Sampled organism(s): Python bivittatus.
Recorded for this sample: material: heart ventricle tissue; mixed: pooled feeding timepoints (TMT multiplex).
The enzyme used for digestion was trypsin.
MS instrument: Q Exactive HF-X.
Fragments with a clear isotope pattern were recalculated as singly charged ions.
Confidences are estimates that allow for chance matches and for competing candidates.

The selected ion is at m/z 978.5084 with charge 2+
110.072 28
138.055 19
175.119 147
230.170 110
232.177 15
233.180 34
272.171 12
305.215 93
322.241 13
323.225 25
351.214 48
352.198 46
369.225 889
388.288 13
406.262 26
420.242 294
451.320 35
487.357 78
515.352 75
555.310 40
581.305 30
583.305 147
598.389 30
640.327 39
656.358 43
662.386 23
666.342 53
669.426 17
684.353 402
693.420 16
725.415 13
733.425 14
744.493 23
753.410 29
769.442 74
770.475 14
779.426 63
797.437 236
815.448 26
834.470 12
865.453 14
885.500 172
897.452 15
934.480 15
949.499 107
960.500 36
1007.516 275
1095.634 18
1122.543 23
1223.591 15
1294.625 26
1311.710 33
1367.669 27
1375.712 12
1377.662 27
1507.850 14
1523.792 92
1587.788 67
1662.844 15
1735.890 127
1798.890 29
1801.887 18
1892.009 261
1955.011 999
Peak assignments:
175.119 y1
272.171 y2
305.215 tag ion
351.214 y3-H2O
352.198 y3-NH3
369.225 y3
487.357 a2
515.352 b2
581.305 y5
598.389 b3-CH4SO
662.386 b3
669.426 b4-CH4SO
733.425 b4
770.475 b5-CH4SO
834.470 b5
885.500 b6-CH4SO
949.499 b6
1007.516 y9
1095.634 b8-CH4SO
1122.543 y10
1223.591 y11
1294.625 y12
1311.710 b10-CH4SO
1375.712 b10
1377.662 y13-CH4SO
1523.792 b12-CH4SO
1587.788 b12
Best candidate: [+304.2071]-PIM[+15.9949]ATDPLSEPDPPR (prob. 0.99)
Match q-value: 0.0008; Source protein: Titin (TTN, A0A9F5I8Y1); Location: 18082-18096; Protein's organism: Python bivittatus; Measured neutral mass: 1955.002 Da; Order taken from the database: P1-I2, P7-E10, P11-D12